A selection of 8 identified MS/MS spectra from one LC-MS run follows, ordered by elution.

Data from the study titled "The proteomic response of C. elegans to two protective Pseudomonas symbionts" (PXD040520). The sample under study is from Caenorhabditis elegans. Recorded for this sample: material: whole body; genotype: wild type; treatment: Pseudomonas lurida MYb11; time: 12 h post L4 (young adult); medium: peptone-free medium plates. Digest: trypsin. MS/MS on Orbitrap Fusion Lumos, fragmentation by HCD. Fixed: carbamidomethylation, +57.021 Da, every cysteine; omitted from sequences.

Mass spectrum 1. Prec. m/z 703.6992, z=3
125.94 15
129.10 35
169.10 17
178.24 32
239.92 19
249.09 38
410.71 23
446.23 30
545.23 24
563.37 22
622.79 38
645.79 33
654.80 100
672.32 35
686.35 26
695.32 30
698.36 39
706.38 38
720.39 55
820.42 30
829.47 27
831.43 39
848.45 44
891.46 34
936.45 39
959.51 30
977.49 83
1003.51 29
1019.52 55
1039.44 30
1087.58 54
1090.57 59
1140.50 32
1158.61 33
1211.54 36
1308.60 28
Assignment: KSEITFNAQLEQSTEQKK
Match confidence: 0.90
Stretches of unproven order: K1-F6, S13-K18
Fragment assignments:
mz,ion
129.10,y1-H2O
410.71,b7++
446.23,b8++
686.35,b12-H2O++
706.38,b6
720.39,y6
820.42,b7
831.43,y7-NH3
848.45,y7
891.46,b8
977.49,y8
1019.52,b9
1090.57,y9

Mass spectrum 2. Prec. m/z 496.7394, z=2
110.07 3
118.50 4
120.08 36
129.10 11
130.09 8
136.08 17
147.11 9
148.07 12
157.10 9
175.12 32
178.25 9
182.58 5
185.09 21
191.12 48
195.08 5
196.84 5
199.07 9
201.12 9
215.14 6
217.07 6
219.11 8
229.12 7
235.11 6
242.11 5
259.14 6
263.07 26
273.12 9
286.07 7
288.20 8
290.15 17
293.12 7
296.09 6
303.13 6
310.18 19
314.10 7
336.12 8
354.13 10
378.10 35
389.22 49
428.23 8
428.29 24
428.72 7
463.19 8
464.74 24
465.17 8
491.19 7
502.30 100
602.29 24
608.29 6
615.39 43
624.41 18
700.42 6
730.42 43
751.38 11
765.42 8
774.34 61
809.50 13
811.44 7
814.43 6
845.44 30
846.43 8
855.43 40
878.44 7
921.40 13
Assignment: M(ox)DDILVDR
Match confidence: 0.99
Taxon: Caenorhabditis elegans; Stretches of unproven order: none
Fragment assignments:
mz,ion
175.12,y1
199.07,b2-CH4SO
263.07,b2
273.12,y2-NH3
290.15,y2
314.10,b3-CH4SO
378.10,b3
389.22,y3
463.19,a4
464.74,parent-CH4SO++
491.19,b4
502.30,y4
615.39,y5
730.42,y6
845.44,y7

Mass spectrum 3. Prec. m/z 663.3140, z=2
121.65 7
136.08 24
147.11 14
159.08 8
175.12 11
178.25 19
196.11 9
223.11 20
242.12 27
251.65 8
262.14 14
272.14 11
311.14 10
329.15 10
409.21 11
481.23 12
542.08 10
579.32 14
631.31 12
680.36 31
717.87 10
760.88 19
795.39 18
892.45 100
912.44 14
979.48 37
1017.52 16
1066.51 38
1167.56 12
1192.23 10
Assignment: GTTSSPDTGIFDK
Match confidence: 0.99
Taxon: Caenorhabditis elegans; Stretches of unproven order: G1-T2, G9-I10
Fragment assignments:
mz,ion
147.11,y1
159.08,b2
242.12,b3-H2O
262.14,y2
329.15,b4-H2O
409.21,y3
481.23,y9-H2O++
579.32,y5
631.31,int. PDTGIF
680.36,y6
795.39,y7
892.45,y8
979.48,y9
1066.51,y10
1167.56,y11

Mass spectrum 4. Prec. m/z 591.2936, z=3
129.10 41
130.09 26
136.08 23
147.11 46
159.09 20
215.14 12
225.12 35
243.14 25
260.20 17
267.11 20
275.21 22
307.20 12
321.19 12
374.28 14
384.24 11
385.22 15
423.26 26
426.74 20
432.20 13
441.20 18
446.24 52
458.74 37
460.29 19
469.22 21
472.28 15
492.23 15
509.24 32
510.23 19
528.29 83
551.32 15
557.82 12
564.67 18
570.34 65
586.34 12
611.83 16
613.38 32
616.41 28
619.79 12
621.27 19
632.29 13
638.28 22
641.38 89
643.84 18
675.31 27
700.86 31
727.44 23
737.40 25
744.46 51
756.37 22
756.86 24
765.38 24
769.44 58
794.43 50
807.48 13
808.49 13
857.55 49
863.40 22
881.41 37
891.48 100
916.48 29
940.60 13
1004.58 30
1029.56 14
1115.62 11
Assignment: (ac)-SLEHEKDPGWQYLK
Match confidence: 0.99
Taxon: Caenorhabditis elegans; Stretches of unproven order: S1-L2, K6-D7
Fragment assignments:
mz,ion
129.10,y1-H2O
130.09,y1-NH3
136.08,immonium Y
147.11,y1
159.09,immonium W
215.14,a2
225.12,b2-H2O
243.14,b2
260.20,y2
267.11,int. EH
423.26,y3
432.20,b7-H2O++
441.20,b7++
446.24,y7++
469.22,int. PGWQ
509.24,b4
510.23,int. HEKD
551.32,y4
638.28,b5
675.31,b11++
700.86,y11++
737.40,y5
756.37,y12-H2O++
756.86,y12-NH3++
765.38,y12++
794.43,y6
863.40,b7-H2O
881.41,b7
891.48,y7
Apparently also in the isolation window: RVQSGIQM(ox)LQEIVKK (3+, m/z 591.67): y2 275.21, y3 374.28, b3 384.24, b5 528.29, y5 616.41, b6 641.38, y6 744.46, b7 769.44, y7 857.55, b8 916.48, y8 1004.58, b9 1029.56

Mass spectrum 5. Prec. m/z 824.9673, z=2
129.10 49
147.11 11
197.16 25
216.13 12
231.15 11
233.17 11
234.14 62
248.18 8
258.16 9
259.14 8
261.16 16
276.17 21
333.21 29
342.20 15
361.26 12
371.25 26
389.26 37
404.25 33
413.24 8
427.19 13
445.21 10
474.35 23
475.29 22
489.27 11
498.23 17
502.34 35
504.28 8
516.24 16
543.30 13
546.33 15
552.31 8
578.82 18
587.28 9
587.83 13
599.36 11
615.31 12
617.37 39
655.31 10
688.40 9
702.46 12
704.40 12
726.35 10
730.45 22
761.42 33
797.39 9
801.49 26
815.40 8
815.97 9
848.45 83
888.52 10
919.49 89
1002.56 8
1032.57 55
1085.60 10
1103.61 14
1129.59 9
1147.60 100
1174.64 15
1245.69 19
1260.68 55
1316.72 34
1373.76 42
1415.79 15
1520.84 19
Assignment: KFLIDLASGGTAAAVSK
Match confidence: 0.99
Stretches of unproven order: none
Fragment assignments:
mz,ion
129.10,y1-H2O
147.11,y1
216.13,y2-H2O
233.17,int. FL-CO
234.14,y2
248.18,a2
258.16,b2-H2O
259.14,b2-NH3
261.16,int. FL
276.17,b2
333.21,y3
342.20,int. LID
361.26,a3
371.25,b3-H2O
389.26,b3
404.25,y4
413.24,int. IDLA
474.35,a4
475.29,y5
489.27,int. FLID
502.34,b4
543.30,b11-H2O++
546.33,y6
552.31,b11++
578.82,b12-H2O++
587.83,b12++
599.36,b5-H2O
617.37,b5
702.46,a6
704.40,y8
730.45,b6
761.42,y9
801.49,b7
815.97,parent-H2O++
848.45,y10
888.52,b8
919.49,y11
1002.56,b10
1032.57,y12
1085.60,b11-H2O
1103.61,b11
1129.59,y13-H2O
1147.60,y13
1174.64,b12
1245.69,b13
1260.68,y14
1316.72,b14
1373.76,y15
1415.79,b15
1520.84,y16

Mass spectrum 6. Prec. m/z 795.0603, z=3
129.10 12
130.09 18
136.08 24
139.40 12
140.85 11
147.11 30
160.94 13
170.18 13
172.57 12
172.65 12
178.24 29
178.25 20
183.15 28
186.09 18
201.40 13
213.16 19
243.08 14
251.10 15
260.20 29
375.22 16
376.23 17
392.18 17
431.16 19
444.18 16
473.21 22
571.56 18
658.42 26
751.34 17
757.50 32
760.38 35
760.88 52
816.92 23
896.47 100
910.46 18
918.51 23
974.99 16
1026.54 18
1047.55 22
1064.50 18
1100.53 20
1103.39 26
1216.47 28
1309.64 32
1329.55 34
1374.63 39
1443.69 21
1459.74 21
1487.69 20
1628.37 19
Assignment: EMDYIVLPIDM(ox)ETIDTLVEK
Match confidence: 0.90
Taxon: Caenorhabditis elegans; Stretches of unproven order: E1-V6, P8-I9, D10-M11, T13-L17, V18-E19
Fragment assignments:
mz,ion
129.10,y1-H2O
130.09,y1-NH3
136.08,immonium Y
147.11,y1
243.08,b2-H2O
375.22,y3
392.18,int. DYI
473.21,int. PIDM(ox)
751.34,b6
760.38,y13++
760.88,y13++ isotope
816.92,y14++
918.51,y8
1047.55,y9
1309.64,y11

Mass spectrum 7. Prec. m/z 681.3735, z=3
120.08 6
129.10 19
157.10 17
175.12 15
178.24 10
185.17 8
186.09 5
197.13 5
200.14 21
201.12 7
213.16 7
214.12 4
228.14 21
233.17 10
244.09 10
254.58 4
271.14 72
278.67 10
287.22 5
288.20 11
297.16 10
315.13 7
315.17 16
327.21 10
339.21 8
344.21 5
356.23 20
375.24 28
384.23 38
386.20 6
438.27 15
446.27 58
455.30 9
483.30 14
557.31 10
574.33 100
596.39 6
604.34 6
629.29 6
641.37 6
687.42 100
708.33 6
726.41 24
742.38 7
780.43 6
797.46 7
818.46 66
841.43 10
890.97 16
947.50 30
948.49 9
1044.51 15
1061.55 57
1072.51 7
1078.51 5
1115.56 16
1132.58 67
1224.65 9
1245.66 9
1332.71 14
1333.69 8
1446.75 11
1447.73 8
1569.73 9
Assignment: GVNIVLNSLANEMLQASLR
Match confidence: 0.99
Taxon: Caenorhabditis elegans; Stretches of unproven order: G1-V2
Fragment assignments:
mz,ion
129.10,a2
157.10,b2
175.12,y1
185.17,int. IV-CO
186.09,int. AN
200.14,int. NI-CO
201.12,int. SL
213.16,int. IV
214.12,int. VN
228.14,int. NI
244.09,int. NE
271.14,b3
278.67,y5-H2O++
288.20,y2
297.16,int. LNS-H2O
315.13,int. ANE
315.17,int. LNS
327.21,int. VNI
344.21,y6++
356.23,a4
375.24,y3
384.23,b4
386.20,int. NSLA
446.27,y4
483.30,b5
557.31,y5-NH3
574.33,y5
596.39,b6
687.42,y6
780.43,b8-NH3
797.46,b8
818.46,y7
947.50,y8
1044.51,y9-NH3
1061.55,y9
1115.56,y10-NH3
1132.58,y10
1245.66,y11
1332.71,y12
1446.75,y13

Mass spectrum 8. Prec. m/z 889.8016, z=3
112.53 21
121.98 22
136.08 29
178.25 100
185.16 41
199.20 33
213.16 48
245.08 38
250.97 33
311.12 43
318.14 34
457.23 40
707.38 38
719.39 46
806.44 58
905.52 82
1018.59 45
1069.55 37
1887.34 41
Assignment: IVDELSAEPGYLTNFIVVLFDNAK
Match confidence: 0.90
Taxon: Caenorhabditis elegans; Stretches of unproven order: I1-V2, D3-E4, L5-F15, L19-K24
Fragment assignments:
mz,ion
136.08,immonium Y
185.16,a2
213.16,b2
457.23,b4
707.38,y6
806.44,y7
905.52,y8
1018.59,y9